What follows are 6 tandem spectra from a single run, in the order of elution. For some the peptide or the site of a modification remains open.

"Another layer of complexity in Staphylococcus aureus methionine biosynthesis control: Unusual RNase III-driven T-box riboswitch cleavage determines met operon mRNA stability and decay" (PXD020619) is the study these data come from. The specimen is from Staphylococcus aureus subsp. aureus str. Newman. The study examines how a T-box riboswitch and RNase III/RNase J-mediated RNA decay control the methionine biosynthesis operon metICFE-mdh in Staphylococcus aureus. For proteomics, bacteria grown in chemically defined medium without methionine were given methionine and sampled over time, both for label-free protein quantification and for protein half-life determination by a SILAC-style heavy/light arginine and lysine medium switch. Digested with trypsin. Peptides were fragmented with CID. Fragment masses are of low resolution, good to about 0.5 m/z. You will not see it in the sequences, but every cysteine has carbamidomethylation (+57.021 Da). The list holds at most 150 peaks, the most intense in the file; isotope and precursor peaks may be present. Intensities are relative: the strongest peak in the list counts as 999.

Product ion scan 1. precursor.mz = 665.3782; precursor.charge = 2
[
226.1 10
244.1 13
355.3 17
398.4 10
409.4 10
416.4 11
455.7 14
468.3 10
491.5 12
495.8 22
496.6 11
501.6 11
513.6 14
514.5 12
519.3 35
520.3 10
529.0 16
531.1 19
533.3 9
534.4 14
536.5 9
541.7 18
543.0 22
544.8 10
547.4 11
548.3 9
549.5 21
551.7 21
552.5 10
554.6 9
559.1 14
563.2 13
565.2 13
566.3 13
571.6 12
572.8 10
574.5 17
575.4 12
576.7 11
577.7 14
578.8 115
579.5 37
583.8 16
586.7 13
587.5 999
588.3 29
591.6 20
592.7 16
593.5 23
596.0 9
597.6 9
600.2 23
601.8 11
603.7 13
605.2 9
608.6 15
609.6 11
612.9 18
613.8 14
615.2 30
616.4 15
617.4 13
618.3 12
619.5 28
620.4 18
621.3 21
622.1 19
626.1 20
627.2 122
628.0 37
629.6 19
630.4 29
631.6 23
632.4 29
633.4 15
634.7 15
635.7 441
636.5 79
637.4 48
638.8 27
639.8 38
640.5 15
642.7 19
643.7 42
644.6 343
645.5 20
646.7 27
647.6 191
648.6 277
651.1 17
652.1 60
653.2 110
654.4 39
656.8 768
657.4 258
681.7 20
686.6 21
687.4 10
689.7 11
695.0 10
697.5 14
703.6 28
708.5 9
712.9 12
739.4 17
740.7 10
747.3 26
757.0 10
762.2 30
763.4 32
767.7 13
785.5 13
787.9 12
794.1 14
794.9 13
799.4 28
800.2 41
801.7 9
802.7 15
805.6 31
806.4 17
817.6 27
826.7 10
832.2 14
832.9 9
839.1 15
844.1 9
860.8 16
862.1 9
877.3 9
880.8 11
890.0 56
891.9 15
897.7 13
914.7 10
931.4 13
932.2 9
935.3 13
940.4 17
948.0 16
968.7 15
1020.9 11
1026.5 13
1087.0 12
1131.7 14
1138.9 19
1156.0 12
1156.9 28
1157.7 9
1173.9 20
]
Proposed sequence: RLNYRPNAVAR, moderate, 80%
Annotation: 519.3 = a4, 587.5 = y10^2+, 627.2 = y6, 656.8 = precursor-18^2+, 703.6 = b5

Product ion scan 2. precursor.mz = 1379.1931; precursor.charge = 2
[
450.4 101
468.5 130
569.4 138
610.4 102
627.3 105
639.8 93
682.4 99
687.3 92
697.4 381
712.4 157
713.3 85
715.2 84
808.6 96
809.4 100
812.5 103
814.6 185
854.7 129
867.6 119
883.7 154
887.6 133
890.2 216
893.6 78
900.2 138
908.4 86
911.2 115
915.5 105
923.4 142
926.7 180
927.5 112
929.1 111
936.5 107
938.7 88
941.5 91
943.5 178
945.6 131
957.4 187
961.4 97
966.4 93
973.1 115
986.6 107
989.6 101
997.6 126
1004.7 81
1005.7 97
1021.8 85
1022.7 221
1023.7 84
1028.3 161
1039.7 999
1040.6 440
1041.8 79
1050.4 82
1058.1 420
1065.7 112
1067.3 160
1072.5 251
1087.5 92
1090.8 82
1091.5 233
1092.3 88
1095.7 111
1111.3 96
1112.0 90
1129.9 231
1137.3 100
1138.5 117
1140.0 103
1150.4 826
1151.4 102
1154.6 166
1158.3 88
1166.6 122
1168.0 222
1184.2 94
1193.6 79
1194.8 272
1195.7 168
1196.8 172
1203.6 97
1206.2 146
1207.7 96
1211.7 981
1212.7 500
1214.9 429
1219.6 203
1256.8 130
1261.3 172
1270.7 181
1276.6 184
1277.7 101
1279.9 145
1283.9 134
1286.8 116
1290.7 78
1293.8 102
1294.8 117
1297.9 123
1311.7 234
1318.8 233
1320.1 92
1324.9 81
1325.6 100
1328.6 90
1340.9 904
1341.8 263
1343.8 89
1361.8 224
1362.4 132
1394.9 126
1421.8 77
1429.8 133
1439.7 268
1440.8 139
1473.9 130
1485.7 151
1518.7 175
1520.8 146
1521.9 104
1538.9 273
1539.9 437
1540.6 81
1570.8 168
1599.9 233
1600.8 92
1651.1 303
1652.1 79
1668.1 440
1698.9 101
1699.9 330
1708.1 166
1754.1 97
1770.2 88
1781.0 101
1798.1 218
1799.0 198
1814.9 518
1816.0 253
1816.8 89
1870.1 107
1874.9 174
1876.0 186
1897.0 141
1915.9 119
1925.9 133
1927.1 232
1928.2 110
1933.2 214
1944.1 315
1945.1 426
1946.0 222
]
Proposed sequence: SLEEGQAVEFEVVEGDRGPQAANVVK, very strong, 99%
Precursor error: +3.6 ppm | Explained intensity: 37% | Source protein: Cold shock protein CspA (cspA, Q7A2R8)
Annotation: 627.3 = b6-17, 697.4 = b7-18, 814.6 = b8, 883.7 = y9, 943.5 = b9, 1039.7 = y10, 1040.6 = y10 M+1, 1150.4 = y22^2+ or b22^2+, 1193.6 = y12-18, 1194.8 = y12-17, 1195.7 = y12-17 M+1, 1211.7 = y12, 1212.7 = y12 M+1, 1214.9 = y23^2+, 1219.6 = b11, 1290.7 = a12, 1318.8 = b12, 1340.9 = y13, 1341.8 = y13 M+1, 1421.8 = y14-18, 1538.9 = y15, 1668.1 = y16, 1814.9 = y17, 1816.0 = y17 M+1, 1874.9 = b17, 1876.0 = b17 M+1, 1944.1 = y18, 1945.1 = y18 M+1

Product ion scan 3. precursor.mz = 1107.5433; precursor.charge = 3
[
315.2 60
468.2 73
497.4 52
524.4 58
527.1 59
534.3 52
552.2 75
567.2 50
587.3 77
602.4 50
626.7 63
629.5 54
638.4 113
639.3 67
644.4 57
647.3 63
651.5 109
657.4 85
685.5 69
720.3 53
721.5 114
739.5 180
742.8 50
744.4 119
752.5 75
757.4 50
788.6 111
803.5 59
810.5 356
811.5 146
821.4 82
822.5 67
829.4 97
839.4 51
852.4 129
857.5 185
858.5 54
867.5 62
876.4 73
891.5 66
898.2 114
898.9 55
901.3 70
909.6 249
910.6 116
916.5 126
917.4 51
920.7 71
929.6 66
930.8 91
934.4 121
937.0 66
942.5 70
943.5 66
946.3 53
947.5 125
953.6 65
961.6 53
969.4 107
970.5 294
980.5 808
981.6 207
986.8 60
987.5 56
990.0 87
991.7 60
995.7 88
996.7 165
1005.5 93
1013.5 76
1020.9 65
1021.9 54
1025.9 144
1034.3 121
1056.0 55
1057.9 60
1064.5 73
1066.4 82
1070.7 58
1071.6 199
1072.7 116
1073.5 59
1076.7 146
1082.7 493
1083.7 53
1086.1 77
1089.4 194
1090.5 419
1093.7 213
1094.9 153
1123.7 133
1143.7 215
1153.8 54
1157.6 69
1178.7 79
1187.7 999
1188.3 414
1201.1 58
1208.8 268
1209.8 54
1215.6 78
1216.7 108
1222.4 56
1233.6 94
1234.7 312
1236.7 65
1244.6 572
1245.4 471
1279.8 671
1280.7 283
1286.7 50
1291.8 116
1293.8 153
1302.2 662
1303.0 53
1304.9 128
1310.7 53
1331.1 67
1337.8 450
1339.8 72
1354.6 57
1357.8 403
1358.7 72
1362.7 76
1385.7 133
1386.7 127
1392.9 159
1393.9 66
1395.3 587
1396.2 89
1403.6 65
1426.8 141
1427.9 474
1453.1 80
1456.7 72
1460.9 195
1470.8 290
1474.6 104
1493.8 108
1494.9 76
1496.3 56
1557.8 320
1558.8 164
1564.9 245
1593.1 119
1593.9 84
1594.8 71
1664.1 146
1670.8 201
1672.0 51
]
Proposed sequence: ISEAMDANDPIPEMYYLDVASPGAERPIKK, strong, 90%
Precursor error: -0.7 ppm | Explained intensity: 20% | Source protein: Ribosome maturation factor RimP (rimP, A6QGG5)
Annotation: 647.3 = b6, 752.5 = y6-18, 839.4 = b15^2+, 930.8 = y25^3+, 947.5 = b9, 969.4 = y17^2+, 995.7 = y9, 1034.3 = y18^2+, 1082.7 = y10, 1083.7 = y10 M+1, 1157.6 = b11, 1187.7 = y21^2+, 1302.2 = y23^2+, 1337.8 = y24^2+, 1395.3 = y25^2+, 1460.9 = y26^2+, 1496.3 = y27^2+

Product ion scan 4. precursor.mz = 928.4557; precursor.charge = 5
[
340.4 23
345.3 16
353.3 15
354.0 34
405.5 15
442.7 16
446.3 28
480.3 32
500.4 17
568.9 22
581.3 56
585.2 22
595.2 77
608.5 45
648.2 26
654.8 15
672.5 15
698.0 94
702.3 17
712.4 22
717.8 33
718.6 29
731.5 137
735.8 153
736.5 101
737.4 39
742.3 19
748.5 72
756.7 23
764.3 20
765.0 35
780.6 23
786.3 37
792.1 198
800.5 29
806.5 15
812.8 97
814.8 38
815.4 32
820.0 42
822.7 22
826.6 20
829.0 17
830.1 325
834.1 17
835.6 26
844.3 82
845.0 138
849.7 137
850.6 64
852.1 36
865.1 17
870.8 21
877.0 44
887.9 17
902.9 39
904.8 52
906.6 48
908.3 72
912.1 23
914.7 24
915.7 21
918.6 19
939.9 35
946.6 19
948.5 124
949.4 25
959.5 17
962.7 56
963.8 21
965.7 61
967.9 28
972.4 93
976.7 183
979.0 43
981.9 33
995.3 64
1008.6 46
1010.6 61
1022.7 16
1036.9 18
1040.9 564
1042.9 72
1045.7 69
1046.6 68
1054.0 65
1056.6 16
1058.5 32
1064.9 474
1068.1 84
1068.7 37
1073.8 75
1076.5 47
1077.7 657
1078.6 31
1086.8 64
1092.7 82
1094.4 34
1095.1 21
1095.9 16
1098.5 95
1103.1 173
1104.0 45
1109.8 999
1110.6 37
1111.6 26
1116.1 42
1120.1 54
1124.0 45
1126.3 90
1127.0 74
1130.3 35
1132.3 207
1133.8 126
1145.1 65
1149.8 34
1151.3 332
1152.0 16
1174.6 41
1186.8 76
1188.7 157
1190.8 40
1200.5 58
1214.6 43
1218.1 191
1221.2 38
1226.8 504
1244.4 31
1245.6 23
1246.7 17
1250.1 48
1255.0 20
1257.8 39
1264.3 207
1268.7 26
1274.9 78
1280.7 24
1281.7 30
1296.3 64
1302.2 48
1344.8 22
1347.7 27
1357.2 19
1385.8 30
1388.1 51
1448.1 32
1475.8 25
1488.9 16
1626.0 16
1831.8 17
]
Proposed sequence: AKELKEEHGYFEPQQFENPANPEVHELTTGPELLQQFEGK, very strong, 99%
Precursor error: +1.5 ppm | Explained intensity: 30% | Source protein: Cysteine synthase (cysK, P63870)
Annotation: 480.3 = y4, 608.5 = y5, 731.5 = b12^2+, 736.5 = y6, 737.4 = y6 M+1, 792.1 = b20^3+, 830.1 = b21^3+, 844.3 = b14^2+ or y23-18^3+, 849.7 = y7, 850.6 = y7 M+1, 948.5 = b8-17, 949.4 = b8-17 M+1, 962.7 = y8, 963.8 = y8 M+1, 965.7 = b8, 1064.9 = b27^3+, 1098.5 = b28^3+, 1103.1 = b18^2+ or y29^3+, 1132.3 = b29^3+, 1133.8 = y20^2+, 1151.3 = b30^3+, 1188.7 = y10, 1264.3 = b33^3+, 1274.9 = y23^2+

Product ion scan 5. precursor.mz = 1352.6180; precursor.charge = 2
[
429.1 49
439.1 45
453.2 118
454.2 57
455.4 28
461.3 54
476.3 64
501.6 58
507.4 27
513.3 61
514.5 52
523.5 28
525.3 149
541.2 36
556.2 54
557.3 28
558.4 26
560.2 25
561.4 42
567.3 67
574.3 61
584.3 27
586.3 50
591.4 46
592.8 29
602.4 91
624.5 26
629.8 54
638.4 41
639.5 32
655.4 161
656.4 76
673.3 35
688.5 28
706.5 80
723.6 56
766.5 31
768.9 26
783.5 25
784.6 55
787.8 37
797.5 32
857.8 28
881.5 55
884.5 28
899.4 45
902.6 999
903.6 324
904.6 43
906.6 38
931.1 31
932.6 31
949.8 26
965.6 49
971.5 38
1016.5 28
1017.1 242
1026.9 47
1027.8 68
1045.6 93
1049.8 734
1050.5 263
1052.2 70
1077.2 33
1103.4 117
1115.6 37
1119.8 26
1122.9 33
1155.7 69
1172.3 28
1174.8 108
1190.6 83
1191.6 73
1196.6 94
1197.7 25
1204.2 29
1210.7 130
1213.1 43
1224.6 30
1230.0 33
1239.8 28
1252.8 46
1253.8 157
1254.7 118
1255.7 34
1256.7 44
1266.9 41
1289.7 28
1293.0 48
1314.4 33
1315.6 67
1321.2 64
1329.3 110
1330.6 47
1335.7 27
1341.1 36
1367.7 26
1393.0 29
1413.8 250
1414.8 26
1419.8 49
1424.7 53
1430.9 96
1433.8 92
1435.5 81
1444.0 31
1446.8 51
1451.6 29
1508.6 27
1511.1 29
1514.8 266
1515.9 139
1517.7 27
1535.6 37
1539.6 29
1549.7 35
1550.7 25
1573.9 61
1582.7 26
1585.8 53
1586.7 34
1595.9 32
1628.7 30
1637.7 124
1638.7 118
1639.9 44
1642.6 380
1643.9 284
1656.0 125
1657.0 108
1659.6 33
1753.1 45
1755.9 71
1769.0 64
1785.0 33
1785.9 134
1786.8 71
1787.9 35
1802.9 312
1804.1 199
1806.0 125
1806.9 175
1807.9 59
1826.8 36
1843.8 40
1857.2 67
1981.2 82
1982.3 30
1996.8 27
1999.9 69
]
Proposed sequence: ATIANMAPEYGATCGFFPVDDESLK, very strong, 99%
Precursor error: +0.7 ppm | Explained intensity: 50% | Source protein: Aconitate hydratase A (acnA, P63433)
Annotation: 453.2 = b5-18, 476.3 = y4, 584.3 = b6-18, 591.4 = y5, 602.4 = b6, 655.4 = b7-18, 673.3 = b7, 688.5 = y6-18, 706.5 = y6, 881.5 = b9-18, 884.5 = y8-18, 902.6 = y8, 903.6 = y8 M+1, 1045.6 = b10-17, 1049.8 = y9, 1174.8 = y21^2+, 1190.6 = b12, 1191.6 = b12 M+1, 1196.6 = y10, 1197.7 = y10 M+1, 1253.8 = y11, 1254.7 = y11 M+1, 1413.8 = y12, 1414.8 = y12 M+1, 1433.8 = b14-18, 1451.6 = b14, 1514.8 = y13, 1515.9 = y13 M+1, 1585.8 = y14, 1586.7 = y14 M+1, 1637.7 = b16-18, 1638.7 = b16-18 M+1, 1642.6 = y15, 1656.0 = b16, 1657.0 = b16 M+1, 1785.0 = b17-18, 1785.9 = b17-17, 1786.8 = b17-17 M+1, 1802.9 = b17, 1806.0 = y16

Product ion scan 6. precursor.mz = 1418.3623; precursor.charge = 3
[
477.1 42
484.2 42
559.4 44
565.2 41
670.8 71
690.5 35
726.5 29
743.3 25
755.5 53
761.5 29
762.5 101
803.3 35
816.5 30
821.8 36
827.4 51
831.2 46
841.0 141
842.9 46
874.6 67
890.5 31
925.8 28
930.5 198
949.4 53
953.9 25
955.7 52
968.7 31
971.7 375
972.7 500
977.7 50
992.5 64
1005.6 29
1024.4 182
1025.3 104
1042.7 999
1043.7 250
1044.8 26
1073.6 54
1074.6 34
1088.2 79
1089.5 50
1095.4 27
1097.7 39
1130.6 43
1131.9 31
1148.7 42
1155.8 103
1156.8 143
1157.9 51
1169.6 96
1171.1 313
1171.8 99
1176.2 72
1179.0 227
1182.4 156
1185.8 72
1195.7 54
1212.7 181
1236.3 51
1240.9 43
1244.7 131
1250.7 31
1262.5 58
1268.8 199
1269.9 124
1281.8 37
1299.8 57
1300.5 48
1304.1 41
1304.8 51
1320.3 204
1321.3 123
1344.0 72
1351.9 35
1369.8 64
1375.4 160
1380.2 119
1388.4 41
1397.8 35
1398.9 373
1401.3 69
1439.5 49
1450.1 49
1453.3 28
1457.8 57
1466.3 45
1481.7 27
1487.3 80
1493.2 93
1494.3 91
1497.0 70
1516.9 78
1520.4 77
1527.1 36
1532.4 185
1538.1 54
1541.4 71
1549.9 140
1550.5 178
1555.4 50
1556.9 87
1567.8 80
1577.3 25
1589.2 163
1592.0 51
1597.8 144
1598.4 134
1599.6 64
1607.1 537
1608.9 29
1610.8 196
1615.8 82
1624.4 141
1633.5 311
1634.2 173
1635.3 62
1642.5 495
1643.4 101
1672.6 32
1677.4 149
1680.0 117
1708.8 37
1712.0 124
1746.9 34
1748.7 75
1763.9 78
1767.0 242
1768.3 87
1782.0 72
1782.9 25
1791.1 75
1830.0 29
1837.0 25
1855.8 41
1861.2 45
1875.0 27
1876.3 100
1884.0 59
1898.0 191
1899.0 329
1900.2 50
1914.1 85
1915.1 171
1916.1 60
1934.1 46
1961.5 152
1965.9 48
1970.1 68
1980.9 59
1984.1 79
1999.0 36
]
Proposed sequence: TTDVTGVVHLPEGTEMVMPGDNVEM[Oxidation]TVELIAPIAIEDGTR, moderate, 80%
Annotation: 690.5 = y6, 755.5 = b8-18, 761.5 = y7, 874.6 = y8, 971.7 = y9, 1005.6 = b10-18, 1042.7 = y10, 1043.7 = y10 M+1, 1155.8 = y11, 1179.0 = y22^2+, 1268.8 = y12, 1269.9 = y12 M+1, 1397.8 = y13, 1493.2 = b28^2+, 1497.0 = y14, 1549.9 = b29^2+, 1615.8 = y30^2+, 1672.6 = y31^2+, 1767.0 = b17, 1898.0 = b18